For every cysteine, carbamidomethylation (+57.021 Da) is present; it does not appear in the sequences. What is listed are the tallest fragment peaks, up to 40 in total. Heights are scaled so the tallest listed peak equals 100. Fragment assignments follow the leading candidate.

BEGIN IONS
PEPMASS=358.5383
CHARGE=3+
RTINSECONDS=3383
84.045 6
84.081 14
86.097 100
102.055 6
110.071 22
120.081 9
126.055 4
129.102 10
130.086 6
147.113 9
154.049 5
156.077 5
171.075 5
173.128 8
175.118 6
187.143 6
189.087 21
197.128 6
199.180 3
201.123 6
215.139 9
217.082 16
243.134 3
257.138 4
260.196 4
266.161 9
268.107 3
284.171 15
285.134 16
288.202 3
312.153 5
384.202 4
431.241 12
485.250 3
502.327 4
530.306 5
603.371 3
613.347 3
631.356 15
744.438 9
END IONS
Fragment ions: y1 (147.113); y2 (284.171); y3 (431.241); y4 (530.306); y5 (631.356); y6 (744.438); b2 (201.123); y1-H2O (129.102); y1-NH3 (130.086); y2-H2O (266.161); y5-H2O (613.347); b3-H2O (312.153); a2 (173.128); internal IT-CO (187.143); internal SE-CO (189.087); internal IT-H2O (197.128); internal IT (215.139); internal SE (217.082); internal EI (243.134); internal FH-CO (257.138); internal FH (285.134); internal VFH (384.202); internal TVFH (485.250); Imm-E-H2O (84.045); Imm-K-NH3 (84.081); Imm-L/I (86.097); Imm-E (102.055); Imm-H (110.071); Imm-F (120.081)
Peptide: LSEITVFHK 99%
PTMs: none; Mass error: +1.3 ppm; Share of listed intensity explained: 88%; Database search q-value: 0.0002; Precursor neutral mass: 1072.593 Da

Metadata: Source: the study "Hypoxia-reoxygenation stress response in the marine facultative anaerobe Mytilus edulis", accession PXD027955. Material from Mytilus edulis was analysed. Sample conditions: material: digestive gland mitochondria; extract: phosphoprotein enrichment; treatment: hypoxia-reoxygenation (10 min anoxia, 15 min reoxygenation). The protein sample was treated with trypsin for digestion. Tandem mass spectra were obtained on Q Exactive.